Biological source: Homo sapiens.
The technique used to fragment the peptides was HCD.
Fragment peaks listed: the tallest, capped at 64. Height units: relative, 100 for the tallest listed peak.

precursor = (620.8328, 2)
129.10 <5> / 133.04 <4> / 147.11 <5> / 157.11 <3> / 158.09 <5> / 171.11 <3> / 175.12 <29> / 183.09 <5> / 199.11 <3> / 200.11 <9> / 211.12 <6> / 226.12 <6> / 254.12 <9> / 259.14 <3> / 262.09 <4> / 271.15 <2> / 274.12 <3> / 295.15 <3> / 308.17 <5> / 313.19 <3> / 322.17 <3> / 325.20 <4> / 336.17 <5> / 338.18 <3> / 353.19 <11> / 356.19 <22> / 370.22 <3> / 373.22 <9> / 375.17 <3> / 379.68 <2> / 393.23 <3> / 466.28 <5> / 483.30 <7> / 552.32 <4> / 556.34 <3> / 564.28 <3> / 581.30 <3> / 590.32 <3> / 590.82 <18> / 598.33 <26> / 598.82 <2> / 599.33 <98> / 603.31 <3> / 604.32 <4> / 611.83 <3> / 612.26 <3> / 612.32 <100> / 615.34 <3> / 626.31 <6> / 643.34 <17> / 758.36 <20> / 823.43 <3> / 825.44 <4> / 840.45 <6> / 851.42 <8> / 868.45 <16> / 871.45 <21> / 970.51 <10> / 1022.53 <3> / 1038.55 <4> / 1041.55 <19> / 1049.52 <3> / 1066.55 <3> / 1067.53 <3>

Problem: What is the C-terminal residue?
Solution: R, that is, arginine.

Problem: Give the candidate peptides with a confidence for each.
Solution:
1. (+43.01)-RAVLC(+57.02)PQPTR	0.99

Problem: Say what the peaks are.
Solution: 612.32 prec-NH3++, 175.12 y1, 598.33 y5, 356.19 y3-NH3, 871.45 y7, 758.36 y6, 1041.55 y9, 643.34 b5, 868.45 b7, 353.19 b3-NH3, 970.51 y8, 200.11 b1, 373.22 y3, 254.12 b2-NH3, 851.42 b7-NH3, 483.30 b4, 840.45 a7, 226.12 internal-PQ, 626.31 b5-NH3, 158.09 y1-NH3, 466.28 b4-NH3, 133.04 Imm-C(cam), 1038.55 a9, 259.14 y2-NH3, 1049.52 b9-NH3, 157.11 y1-H2O, 322.17 b5++, 611.83 prec-H2O++, 171.11 internal-AV, 199.11 internal-PT, 370.22 b3, 1066.55 b9, 274.12 internal-LC(+57.02), 615.34 a5, 581.30 y5-NH3, 379.68 y6++, 271.15 b2